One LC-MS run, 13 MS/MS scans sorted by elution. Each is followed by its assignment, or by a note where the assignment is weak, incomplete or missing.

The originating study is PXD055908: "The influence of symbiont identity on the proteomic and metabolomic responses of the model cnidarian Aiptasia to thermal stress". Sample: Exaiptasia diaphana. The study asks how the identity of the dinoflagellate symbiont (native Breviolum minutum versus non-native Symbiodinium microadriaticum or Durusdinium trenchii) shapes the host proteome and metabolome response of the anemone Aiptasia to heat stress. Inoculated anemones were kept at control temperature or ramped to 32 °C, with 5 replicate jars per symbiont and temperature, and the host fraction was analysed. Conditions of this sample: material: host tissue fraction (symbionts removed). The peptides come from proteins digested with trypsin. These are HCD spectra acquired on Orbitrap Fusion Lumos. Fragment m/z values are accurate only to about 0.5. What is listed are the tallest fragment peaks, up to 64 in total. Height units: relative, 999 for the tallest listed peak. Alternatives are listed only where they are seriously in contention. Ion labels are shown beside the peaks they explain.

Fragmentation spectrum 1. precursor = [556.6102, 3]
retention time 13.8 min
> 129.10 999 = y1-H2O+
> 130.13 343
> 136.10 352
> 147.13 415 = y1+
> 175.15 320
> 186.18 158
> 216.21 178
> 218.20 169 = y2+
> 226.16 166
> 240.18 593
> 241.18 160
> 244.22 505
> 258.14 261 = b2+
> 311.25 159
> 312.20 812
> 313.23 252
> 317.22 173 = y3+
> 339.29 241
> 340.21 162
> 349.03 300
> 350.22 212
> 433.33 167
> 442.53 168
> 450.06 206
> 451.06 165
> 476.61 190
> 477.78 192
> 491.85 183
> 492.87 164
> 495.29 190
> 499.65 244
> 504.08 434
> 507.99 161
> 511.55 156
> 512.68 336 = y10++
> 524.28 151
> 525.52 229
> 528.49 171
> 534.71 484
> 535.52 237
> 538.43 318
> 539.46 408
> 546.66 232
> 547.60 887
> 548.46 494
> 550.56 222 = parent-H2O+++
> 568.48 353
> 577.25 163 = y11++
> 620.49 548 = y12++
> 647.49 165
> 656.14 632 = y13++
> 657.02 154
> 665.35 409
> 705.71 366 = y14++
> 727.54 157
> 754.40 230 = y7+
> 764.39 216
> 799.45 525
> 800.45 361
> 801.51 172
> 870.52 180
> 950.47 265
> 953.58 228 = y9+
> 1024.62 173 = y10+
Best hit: EQVASQAAQHNADVAK at M+1 [0.99]
Formula: C68H111N23O26
Protein's organism: Exaiptasia diaphana

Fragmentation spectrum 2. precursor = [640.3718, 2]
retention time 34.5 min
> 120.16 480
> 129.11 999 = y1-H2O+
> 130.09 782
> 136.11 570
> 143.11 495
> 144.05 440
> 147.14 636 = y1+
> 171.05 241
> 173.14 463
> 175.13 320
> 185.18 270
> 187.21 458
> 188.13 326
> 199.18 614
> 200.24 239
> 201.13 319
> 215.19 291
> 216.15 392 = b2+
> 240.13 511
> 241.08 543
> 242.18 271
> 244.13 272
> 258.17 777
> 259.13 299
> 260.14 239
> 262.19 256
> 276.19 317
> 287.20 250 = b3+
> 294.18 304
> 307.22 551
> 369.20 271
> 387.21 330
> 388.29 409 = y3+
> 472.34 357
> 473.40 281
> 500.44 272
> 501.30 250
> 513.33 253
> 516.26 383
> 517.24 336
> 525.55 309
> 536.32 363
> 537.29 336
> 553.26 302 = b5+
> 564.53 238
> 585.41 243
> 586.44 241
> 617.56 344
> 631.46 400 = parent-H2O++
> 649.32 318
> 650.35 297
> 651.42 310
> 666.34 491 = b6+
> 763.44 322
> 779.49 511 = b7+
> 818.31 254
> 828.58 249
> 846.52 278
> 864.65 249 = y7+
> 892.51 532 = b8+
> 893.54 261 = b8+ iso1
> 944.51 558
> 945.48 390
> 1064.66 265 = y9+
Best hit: [Carbamidomethyl]-SAAEHLILLQK [0.50]

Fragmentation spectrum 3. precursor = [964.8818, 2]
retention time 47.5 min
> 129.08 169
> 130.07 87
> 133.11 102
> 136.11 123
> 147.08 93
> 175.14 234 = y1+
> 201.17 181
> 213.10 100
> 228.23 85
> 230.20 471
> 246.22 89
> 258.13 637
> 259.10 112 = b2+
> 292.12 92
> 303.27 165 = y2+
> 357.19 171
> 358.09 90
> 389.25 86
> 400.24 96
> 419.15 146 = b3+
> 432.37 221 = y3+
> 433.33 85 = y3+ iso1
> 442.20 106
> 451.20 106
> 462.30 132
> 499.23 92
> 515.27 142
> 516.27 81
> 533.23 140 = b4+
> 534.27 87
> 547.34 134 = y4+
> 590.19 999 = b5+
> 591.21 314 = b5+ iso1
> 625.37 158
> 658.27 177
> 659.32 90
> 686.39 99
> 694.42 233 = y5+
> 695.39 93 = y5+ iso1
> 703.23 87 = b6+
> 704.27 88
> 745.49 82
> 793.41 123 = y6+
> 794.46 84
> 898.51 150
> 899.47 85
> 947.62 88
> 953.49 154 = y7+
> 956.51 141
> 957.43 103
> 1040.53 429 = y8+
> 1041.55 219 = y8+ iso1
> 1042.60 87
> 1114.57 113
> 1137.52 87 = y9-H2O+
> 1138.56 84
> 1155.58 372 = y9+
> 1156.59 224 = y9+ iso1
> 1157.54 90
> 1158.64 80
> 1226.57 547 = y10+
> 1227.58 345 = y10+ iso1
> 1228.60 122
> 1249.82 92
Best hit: C[Pyro-carbamidomethyl]DC[Carbamidomethyl]NGLADSC[Carbamidomethyl]VFDEKR [0.75]

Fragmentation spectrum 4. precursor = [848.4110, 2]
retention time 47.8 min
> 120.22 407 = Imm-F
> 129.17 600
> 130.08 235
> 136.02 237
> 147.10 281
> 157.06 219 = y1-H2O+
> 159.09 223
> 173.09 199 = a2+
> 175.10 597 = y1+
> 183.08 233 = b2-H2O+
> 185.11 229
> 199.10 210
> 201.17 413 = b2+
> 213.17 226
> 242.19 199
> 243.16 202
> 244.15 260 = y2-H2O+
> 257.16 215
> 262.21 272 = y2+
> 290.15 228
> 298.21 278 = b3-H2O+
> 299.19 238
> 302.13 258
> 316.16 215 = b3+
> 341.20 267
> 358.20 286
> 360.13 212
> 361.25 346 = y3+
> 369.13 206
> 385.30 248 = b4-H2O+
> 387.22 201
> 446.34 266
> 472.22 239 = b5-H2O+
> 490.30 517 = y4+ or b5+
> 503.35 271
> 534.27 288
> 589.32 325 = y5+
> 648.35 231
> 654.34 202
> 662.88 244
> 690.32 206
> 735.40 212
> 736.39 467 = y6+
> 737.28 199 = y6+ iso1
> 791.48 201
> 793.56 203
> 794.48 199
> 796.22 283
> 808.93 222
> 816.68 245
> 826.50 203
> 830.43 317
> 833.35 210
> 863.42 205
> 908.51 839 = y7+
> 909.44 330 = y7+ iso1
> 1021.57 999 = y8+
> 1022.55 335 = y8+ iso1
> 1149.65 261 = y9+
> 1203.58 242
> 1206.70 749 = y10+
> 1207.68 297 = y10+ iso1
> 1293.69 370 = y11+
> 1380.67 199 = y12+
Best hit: LSDSSGQLD[Carbamidomethyl]FVEVSR [0.75]

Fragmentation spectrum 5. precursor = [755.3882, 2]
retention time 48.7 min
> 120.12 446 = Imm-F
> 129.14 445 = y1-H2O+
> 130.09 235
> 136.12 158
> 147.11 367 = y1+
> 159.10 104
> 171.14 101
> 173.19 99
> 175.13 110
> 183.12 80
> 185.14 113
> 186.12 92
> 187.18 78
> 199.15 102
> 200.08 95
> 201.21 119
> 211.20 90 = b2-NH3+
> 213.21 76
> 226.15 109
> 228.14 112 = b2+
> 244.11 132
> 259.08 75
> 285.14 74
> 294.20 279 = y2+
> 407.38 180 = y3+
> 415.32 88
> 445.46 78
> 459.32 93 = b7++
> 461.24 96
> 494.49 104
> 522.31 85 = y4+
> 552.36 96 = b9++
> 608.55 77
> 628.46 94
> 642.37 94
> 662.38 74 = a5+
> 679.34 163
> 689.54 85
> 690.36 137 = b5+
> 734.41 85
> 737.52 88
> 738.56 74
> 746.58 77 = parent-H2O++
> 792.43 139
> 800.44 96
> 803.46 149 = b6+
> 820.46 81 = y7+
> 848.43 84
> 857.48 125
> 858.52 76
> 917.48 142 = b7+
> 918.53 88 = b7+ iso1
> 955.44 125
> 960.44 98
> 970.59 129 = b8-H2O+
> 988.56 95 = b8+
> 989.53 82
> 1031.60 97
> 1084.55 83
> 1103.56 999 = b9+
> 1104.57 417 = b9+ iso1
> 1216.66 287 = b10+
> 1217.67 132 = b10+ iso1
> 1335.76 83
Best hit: ARFEE[Carbamidomethyl]LNADLFK [0.40]; ARFE[Carbamidomethyl]ELNADLFK [0.30]
These differ only in where the modification sits.

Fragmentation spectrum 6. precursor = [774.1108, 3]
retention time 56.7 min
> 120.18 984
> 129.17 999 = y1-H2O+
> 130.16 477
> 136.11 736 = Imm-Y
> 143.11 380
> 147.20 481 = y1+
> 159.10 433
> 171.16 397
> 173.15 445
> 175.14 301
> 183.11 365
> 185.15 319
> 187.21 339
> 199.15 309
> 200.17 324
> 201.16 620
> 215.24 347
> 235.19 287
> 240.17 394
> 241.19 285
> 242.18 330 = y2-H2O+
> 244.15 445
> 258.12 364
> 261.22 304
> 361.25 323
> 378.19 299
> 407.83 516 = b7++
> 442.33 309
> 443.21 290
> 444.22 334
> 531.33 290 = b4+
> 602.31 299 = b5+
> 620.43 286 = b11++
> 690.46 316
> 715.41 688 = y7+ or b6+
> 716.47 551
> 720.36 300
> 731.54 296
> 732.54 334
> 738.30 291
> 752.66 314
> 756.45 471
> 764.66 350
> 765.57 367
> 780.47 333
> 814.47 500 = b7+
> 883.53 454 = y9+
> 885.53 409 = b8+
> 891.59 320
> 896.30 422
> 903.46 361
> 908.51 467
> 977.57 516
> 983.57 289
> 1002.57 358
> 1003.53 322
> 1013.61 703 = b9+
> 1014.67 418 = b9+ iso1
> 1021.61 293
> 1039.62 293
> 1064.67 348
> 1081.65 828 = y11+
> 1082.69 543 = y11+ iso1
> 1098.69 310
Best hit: [Carbamidomethyl]-YRGPAIVAQIIPTPAAQAGQIK [0.70]

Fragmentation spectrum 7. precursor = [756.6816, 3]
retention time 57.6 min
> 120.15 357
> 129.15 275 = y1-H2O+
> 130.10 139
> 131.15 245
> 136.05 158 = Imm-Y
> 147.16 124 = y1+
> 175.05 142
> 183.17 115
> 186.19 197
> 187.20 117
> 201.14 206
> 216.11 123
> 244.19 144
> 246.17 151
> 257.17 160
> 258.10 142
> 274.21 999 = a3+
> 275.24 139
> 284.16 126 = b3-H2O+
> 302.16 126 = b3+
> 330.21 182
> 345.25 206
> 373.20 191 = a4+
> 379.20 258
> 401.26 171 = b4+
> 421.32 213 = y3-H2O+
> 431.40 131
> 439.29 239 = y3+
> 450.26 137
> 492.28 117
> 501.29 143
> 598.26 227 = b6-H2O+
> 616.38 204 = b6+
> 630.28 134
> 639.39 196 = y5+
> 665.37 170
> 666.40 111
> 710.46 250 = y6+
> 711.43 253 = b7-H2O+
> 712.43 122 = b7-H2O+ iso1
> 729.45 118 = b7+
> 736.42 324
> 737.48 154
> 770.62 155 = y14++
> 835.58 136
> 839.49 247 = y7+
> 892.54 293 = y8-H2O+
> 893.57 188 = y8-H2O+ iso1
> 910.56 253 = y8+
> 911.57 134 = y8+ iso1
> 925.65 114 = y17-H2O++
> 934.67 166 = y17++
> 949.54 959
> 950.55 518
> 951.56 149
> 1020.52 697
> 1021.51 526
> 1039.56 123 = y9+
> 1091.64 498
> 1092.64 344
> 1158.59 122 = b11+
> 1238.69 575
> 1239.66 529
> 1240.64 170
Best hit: C[Pyro-carbamidomethyl]SAVNTIGKDEAEAEATVYEK [0.70]

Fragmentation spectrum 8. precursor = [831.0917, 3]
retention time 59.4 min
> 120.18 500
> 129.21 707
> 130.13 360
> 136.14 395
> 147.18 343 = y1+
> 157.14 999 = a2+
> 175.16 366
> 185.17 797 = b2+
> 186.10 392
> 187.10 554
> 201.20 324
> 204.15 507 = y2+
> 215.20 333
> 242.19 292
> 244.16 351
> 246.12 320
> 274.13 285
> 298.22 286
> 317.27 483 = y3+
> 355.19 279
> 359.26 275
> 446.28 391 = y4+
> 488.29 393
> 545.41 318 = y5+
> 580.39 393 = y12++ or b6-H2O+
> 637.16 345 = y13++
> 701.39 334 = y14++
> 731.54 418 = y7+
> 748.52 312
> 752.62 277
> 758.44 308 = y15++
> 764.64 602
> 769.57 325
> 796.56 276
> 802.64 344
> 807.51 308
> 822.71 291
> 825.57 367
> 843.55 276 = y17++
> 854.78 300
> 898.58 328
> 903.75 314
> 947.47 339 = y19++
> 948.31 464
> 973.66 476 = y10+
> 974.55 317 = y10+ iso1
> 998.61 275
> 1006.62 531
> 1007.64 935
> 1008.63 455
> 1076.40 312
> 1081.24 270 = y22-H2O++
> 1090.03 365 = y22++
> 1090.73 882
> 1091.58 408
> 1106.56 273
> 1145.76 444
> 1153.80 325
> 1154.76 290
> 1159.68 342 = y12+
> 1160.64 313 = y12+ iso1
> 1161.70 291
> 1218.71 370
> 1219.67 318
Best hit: ALQGEVADLGDQLGEGGKSVVELGK and a sodium ion in place of a proton (+21.982 Da), position not fixed by the fragments [0.90]

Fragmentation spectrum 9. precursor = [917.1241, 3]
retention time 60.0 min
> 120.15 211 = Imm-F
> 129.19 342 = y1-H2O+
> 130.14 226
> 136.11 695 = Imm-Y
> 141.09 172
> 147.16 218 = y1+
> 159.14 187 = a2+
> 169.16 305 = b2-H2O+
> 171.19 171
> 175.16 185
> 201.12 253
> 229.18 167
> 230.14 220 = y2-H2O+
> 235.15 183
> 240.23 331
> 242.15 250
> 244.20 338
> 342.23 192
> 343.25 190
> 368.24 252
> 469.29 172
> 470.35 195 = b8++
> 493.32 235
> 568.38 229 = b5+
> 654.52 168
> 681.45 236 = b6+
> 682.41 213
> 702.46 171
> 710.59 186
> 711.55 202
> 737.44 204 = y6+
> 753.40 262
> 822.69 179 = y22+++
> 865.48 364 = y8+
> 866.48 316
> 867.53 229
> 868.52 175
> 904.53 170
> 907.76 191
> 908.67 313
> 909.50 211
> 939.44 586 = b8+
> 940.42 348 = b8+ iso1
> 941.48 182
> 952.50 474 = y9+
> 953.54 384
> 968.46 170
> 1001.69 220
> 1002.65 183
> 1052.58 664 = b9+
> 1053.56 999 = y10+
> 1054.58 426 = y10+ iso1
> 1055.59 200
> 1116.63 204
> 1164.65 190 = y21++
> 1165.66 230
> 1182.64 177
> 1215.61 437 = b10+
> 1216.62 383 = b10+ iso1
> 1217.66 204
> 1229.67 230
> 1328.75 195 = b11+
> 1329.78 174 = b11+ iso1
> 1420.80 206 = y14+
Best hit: VSPHFIEEIYLPAAQTSGANNFNTK at M+1 [0.95]
Formula: C124H186N32O39

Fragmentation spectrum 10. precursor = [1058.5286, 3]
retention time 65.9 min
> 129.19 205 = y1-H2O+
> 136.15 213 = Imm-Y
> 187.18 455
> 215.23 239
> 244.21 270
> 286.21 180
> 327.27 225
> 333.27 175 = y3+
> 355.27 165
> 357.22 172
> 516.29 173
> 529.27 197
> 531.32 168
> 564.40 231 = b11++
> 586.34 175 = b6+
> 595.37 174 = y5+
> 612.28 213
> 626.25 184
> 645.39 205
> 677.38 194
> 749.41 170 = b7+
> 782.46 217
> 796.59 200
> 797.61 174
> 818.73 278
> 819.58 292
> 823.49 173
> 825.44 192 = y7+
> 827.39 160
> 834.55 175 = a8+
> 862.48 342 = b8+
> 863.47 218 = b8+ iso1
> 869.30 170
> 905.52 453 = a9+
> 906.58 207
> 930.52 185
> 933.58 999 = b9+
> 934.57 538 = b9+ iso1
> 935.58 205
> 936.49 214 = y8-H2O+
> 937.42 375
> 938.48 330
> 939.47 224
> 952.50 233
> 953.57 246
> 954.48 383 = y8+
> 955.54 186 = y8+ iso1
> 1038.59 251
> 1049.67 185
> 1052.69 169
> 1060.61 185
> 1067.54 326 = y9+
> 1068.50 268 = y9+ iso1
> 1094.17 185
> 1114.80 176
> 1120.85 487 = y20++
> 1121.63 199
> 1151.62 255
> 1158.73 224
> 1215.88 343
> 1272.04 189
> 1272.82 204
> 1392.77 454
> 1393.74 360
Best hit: ARGTVTYIAPPGNYTITDTILETEFDGEK at M+1 [0.90]
Formula: C141H218N34O49
Protein's organism: Exaiptasia diaphana

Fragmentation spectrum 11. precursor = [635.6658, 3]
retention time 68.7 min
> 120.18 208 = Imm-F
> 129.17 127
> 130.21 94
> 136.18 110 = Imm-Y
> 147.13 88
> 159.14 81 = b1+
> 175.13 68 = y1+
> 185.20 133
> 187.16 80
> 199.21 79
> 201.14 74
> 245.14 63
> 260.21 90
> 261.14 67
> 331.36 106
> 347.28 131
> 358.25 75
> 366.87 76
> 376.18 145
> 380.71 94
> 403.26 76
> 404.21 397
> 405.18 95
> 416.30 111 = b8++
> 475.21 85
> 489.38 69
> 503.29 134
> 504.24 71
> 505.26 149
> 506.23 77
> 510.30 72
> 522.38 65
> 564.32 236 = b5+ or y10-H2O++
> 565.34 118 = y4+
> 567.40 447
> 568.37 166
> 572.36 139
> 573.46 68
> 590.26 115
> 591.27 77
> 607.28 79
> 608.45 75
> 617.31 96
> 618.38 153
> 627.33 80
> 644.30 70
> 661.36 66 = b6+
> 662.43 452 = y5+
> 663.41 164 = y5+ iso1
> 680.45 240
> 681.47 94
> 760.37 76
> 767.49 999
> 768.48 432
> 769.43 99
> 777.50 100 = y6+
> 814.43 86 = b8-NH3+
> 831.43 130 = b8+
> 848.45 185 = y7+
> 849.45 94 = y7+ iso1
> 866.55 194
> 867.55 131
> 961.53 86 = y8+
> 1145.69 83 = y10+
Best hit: [Carbamidomethyl]-TGSFNPVALLADPQYVR [0.65]

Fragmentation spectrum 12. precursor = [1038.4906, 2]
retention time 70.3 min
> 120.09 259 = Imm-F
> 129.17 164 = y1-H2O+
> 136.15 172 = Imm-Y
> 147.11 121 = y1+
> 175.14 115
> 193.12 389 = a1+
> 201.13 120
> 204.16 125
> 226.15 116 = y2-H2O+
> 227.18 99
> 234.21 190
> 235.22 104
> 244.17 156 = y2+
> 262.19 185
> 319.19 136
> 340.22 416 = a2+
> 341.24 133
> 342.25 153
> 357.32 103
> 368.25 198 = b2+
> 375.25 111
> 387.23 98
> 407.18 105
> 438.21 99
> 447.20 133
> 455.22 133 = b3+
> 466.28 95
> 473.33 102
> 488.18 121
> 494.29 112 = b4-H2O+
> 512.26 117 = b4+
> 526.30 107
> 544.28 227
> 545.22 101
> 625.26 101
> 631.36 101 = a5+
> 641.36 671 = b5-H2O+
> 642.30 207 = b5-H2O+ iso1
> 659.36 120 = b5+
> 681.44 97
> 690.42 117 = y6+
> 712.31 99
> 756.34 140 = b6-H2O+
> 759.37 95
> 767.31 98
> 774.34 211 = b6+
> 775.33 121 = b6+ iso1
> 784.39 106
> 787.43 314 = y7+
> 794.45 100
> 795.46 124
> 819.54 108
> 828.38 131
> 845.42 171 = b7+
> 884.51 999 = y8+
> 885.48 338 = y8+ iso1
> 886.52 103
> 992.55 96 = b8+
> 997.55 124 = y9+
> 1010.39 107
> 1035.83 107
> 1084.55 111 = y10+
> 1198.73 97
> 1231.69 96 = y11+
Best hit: [Carbamidomethyl]-YFSGFDAFSLPPPAYDPK [0.70]

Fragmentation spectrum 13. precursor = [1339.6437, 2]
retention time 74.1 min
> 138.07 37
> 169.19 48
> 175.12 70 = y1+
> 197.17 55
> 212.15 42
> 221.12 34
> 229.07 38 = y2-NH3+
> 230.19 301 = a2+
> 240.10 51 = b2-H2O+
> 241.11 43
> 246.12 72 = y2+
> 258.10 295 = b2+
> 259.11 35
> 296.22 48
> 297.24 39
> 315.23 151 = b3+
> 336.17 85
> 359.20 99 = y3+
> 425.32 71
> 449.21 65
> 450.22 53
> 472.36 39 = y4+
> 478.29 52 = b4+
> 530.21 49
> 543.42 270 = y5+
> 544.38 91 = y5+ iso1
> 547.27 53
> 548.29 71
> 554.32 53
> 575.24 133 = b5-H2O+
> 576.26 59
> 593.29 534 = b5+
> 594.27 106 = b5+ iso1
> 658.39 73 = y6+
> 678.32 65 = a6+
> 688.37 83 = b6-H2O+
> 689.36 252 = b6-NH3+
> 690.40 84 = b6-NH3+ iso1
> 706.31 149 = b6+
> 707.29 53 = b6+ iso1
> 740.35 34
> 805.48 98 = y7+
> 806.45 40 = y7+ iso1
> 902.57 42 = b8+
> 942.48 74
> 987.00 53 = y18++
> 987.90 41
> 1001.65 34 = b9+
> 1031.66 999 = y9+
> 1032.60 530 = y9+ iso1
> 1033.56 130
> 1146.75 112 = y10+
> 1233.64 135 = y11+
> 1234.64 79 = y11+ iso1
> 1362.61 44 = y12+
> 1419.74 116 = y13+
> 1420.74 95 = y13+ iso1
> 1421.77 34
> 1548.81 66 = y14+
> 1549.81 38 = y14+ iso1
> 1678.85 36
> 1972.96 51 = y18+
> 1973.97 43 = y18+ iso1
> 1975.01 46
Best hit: [Carbamidomethyl]-SLGYDLPVVEEGESDPEFDAIIAR [0.70]